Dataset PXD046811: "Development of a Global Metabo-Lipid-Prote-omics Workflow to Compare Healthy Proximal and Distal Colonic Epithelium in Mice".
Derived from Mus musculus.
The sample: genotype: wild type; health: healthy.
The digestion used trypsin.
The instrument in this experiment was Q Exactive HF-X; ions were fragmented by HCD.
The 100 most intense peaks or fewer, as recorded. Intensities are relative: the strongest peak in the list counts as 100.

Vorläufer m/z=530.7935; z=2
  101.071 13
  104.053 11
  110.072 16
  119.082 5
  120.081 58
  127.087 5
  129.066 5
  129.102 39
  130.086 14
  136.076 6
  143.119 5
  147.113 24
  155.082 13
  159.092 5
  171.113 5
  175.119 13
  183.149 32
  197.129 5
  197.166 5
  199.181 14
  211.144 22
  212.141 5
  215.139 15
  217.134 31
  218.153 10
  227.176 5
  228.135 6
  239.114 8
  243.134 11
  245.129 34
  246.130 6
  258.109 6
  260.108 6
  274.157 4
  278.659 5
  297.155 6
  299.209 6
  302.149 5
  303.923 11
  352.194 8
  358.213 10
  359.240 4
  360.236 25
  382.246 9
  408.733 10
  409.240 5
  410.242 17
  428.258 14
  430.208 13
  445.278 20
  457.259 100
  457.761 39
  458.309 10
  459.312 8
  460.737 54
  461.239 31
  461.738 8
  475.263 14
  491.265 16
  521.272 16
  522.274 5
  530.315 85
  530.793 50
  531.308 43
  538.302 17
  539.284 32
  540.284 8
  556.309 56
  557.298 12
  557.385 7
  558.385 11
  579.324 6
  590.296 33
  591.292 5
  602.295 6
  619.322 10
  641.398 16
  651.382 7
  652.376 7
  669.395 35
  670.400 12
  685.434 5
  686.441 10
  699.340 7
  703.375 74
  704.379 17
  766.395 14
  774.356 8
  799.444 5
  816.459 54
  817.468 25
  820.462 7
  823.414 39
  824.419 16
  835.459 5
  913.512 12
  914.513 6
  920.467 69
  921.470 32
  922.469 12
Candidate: FPIIDDKGR
ID confidence: 99%
Modifications: none | Formula: C48H77N13O14 | Monoisotopic mass: 1059.5713 Da | Share of listed intensity explained: 34% | Protein match: Peroxiredoxin-6 (Prdx6, O08709) | Position in protein: 100-108 | Peptide ends: one end was not made by the enzyme | Residues whose order the peaks leave open: K7-G8
Peaks accounted for: 120.081 is imm F | 175.119 is y1 | 217.134 is a2 | 245.129 is b2 | 246.130 is b2 13C | 352.194 is y6++ | 358.213 is b3 | 360.236 is y3 | 408.733 is y7++ | 457.259 is y8++ | 457.761 is y8++ 13C | 475.263 is y4 | 530.793 is prec++ | 590.296 is y5 | 703.375 is y6 | 704.379 is y6 13C | 816.459 is y7 | 817.468 is y7 13C | 913.512 is y8 | 914.513 is y8 13C